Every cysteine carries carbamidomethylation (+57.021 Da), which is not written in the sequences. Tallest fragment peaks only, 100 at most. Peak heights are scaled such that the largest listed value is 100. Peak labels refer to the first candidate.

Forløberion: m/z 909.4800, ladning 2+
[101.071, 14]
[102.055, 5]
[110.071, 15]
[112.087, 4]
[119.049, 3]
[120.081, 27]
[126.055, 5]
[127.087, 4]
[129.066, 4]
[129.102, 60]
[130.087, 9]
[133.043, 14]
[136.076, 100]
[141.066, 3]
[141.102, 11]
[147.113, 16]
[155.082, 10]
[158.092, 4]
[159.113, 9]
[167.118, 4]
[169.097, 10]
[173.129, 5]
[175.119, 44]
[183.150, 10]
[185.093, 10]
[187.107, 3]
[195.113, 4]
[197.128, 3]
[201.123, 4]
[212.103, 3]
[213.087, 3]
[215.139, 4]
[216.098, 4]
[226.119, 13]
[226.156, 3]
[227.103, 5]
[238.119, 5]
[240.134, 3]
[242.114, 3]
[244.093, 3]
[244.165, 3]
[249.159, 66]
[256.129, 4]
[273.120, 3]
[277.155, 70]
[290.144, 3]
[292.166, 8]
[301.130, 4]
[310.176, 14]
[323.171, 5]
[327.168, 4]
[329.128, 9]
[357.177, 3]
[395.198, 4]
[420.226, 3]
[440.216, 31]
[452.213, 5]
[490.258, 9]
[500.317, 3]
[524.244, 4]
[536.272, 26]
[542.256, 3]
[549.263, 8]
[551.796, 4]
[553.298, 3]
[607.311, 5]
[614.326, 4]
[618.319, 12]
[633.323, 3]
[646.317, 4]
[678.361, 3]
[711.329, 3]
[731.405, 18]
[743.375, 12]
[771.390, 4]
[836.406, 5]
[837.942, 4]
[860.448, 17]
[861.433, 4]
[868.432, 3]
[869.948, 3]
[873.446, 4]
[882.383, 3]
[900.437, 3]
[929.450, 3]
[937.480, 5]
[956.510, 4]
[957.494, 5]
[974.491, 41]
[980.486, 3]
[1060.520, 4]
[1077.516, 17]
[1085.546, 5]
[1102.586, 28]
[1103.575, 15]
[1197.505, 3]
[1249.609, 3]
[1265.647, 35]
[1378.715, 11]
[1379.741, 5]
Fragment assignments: {"y1": 175.12, "y2": 290.14, "y4": 490.26, "y5": 618.32, "y6": 731.41, "y7": 860.45, "y8": 974.49, "y9": 1102.59, "y9^2": 551.80, "y10": 1265.65, "y10^2": 633.32, "y11": 1378.72, "y12^2": 771.39, "b2": 277.16, "b3": 440.22, "b4": 553.30, "y1-NH3": 158.09, "y2-NH3": 273.12, "y9-NH3": 1085.55, "a2": 249.16, "int SI-CO": 173.13, "int SI": 201.12, "int QS": 216.10, "int NE": 244.09, "int YK": 292.17, "int NEI": 357.18, "immonium Q": 101.07, "immonium E": 102.06, "immonium R-NH3": 112.09, "immonium Y": 136.08}
Ranked matches:
1) YLYLYKNEIQSIDR [confident]
Mods: none
Elemental formula: C84H128N20O25
Monoisotopic mass: 1816.9359 Da
Cleavages seen: 11 of 13
Organism: Homo sapiens
Measured neutral mass: 1816.945 Da
Stretches of unproven order: Y1-L2, S11-I12

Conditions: The sample analysed here came from Homo sapiens. Experimental condition: strain: HUVEC (primary human umbilical vein endothelial cells); material: endothelial cells; treatment: interleukin 1-beta; extract: nuclear protein fraction; method: label-free DDA, Q Exactive. The digestion used trypsin. The fragments were produced by HCD.